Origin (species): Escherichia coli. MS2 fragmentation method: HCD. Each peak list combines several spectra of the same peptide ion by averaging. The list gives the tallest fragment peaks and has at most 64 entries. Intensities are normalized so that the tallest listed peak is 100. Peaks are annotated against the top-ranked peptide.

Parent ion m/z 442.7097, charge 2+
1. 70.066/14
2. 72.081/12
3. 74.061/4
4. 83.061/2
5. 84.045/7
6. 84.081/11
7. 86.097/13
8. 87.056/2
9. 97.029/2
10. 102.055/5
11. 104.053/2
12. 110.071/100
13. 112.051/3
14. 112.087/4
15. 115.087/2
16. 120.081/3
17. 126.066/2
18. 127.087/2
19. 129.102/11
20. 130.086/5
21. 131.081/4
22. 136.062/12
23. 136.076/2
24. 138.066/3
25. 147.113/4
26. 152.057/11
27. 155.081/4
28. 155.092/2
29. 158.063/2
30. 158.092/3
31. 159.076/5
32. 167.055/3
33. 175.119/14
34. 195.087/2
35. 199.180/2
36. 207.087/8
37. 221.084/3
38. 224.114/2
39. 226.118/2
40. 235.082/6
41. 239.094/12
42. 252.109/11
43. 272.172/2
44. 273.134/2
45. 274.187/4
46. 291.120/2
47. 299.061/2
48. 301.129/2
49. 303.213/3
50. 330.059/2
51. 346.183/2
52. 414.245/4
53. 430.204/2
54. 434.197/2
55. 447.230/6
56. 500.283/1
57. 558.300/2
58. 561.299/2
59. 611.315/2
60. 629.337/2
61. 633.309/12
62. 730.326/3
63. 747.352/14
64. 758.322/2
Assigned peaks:
175.119,y1
346.183,y3
447.230,y4
633.309,y5
747.352,y6
252.109,b2
158.092,y1-17
430.204,y4-17
730.326,y6-17
235.082,b2-17
434.197,parent-17^2+
131.081,int. TG-28
159.076,int. TG
273.134,int. NW-28
301.129,int. NW
74.061,imm. T
87.056,imm. N
110.071,imm. H
112.087,imm. R-17
Candidates:
1) HNWTGNR 0.99
Chemical formula: C37H53N15O11
Monoisotopic mass: 883.4049 Da
Cleavages seen: 5 of 6